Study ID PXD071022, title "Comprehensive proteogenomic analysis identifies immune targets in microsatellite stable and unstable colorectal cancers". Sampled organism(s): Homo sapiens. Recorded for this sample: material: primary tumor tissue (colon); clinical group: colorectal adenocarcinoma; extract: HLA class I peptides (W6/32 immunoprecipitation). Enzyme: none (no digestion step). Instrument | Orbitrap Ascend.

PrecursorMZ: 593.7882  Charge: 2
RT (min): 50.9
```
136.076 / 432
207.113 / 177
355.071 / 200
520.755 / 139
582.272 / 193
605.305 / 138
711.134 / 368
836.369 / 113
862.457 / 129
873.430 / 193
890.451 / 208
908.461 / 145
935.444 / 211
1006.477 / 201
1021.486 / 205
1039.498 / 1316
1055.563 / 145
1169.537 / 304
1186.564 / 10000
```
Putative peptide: YAVRDREMF
Probability: 0.90
Chemical formula: C52H79N15O15S | Calculated monoisotopic mass: 1185.5601 Da | Precursor mass error: +1.5 ppm | Matched intensity: 82% | Residues the ladder does not order: Y1-D5, R6-E7
Peak labels: 136.076 is imm(Y) | 207.113 is a(2) | 582.272 is y(4) | 605.305 is b(5) | 836.369 is y(6)-17 | 862.457 is a(7) | 873.430 is b(7)-17 | 890.451 is b(7) | 935.444 is y(7)-17 | 1006.477 is y(8)-17 | 1021.486 is b(8) | 1186.564 is p